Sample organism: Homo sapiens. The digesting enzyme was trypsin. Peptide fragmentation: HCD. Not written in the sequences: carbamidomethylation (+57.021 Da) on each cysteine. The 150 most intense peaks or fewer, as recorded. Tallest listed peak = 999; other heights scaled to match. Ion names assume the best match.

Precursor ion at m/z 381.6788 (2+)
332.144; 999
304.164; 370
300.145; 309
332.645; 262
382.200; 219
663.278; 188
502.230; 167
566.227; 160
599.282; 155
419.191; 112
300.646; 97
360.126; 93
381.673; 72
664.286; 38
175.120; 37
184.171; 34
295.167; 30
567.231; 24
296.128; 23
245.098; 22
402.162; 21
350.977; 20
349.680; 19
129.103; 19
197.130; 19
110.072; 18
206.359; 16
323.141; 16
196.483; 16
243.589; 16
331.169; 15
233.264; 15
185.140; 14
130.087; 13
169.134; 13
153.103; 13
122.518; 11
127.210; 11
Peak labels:
* 175.120 = y1
* 304.164 = y2
* 419.191 = y3
* 566.227 = y4
* 663.278 = y5
* 332.144 = y5^2+
* 197.130 = b2
* 402.162 = y3-17
* 502.230 = y4-64
* 599.282 = y5-64
* 300.145 = y5-64^2+
* 323.141 = y5-18^2+
* 169.134 = a2
* 349.680 = prec-64^2+
* 245.098 = internal PM(ox)
* 360.126 = internal PM(ox)D
* 300.646 = y5-64^2+ M+1
* 332.645 = y5^2+ M+1
* 567.231 = y4 M+1
* 664.286 = y5 M+1
Sequence: VPM(ox)DER (0.99)
Mods: oxidation on M3 | Formula: C30H51N9O12S | Calculated mass: 761.3378 Da | Precursor mass error: +6.9 ppm | Share of listed intensity explained: 84% | Source protein: Tyrosine-protein phosphatase non-receptor type 14 (PTPN14, Q15678) | Protein's organism: Homo sapiens